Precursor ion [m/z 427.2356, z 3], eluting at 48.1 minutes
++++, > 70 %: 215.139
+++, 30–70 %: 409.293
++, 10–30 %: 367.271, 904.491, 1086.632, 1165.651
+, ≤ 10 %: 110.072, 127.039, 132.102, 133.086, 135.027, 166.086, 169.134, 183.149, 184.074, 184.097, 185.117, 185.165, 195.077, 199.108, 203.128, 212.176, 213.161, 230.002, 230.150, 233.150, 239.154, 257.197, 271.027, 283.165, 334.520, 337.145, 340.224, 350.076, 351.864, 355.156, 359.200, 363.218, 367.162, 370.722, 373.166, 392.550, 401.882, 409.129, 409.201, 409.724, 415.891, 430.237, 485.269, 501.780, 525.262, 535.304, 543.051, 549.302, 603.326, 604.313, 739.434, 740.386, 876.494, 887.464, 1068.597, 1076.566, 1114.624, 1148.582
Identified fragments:
132.10: y1
603.33: y4
740.39: y5
485.27: y7(2+)
1068.60: y8
1165.65: y9
195.08: b2-NH3
110.07: imm. H
Potential peptides:
1) NPVTKHWREL (strong)
Modified residues: none
Formula: C58H90N18O15
Share of listed intensity explained: 13%
Cleavages seen: 6 of 9
Source protein: Metastasis-associated in colon cancer protein 1 (MACC1, Q6ZN28)
Organism: Homo sapiens
Precursor neutral mass: 1278.685 Da
Residues whose order the peaks leave open: T4-K5, W7-E9

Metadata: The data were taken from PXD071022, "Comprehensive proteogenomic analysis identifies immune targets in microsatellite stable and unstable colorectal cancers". The sample analysed here came from Homo sapiens. Recorded for this sample: material: primary tumor tissue (colon); clinical group: mucinous adenocarcinoma; extract: HLA class I peptides (W6/32 immunoprecipitation). The peptides were not produced by a protease digestion step. Acquisition was done on Orbitrap Ascend.